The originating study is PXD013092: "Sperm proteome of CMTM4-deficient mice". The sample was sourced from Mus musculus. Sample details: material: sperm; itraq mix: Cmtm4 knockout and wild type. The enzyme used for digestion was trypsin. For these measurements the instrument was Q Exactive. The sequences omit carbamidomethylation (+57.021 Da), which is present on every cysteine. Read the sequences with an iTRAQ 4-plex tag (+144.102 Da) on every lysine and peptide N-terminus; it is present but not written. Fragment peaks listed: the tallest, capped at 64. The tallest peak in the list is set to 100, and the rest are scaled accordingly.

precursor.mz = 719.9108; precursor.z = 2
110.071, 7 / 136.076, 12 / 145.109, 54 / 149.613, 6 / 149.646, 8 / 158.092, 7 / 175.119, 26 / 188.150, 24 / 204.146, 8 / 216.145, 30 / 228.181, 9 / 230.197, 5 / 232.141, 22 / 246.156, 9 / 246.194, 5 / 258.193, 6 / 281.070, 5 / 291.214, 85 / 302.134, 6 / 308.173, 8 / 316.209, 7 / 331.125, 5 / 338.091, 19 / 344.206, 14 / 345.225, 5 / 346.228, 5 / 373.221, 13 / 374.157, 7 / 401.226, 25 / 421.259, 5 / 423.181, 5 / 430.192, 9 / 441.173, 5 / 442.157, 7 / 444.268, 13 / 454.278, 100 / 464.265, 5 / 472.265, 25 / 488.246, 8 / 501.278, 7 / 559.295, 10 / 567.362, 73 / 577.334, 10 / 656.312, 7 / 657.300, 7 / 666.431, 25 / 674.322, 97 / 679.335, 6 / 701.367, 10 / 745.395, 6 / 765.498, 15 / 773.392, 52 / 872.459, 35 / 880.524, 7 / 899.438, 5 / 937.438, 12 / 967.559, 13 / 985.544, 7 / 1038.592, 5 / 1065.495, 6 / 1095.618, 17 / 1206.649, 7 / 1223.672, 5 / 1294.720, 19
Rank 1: AQGASDVVLYK (confidence 99%)
Modified residues: only the fixed ones | Formula: C59[13C]6H107N15[15N]2O19 | Precursor mass error: -0.0 ppm | Share of listed intensity explained: 73% | Backbone bonds with an ion: 10 of 10 | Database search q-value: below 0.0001 | Protein's organism: Mus musculus | Observed mass: 1437.807 Da | Residues the ladder does not order: none
Peak annotations:
136.076  imm Y
145.109  whole tag
188.150  a1
216.145  b1
291.214  y1
302.134  int(SDV)
316.209  a2
331.125  int(GASD)
344.206  b2
401.226  b3
444.268  a4
454.278  y2
472.265  b4
559.295  b5
567.362  y3
656.312  b6-H2O
657.300  b6-NH3
666.431  y4
674.322  b6
745.395  a7
765.498  y5
773.392  b7
872.459  b8
880.524  y6
967.559  y7
985.544  b9
1038.592  y8
1095.618  y9
1206.649  y10-NH3
1223.672  y10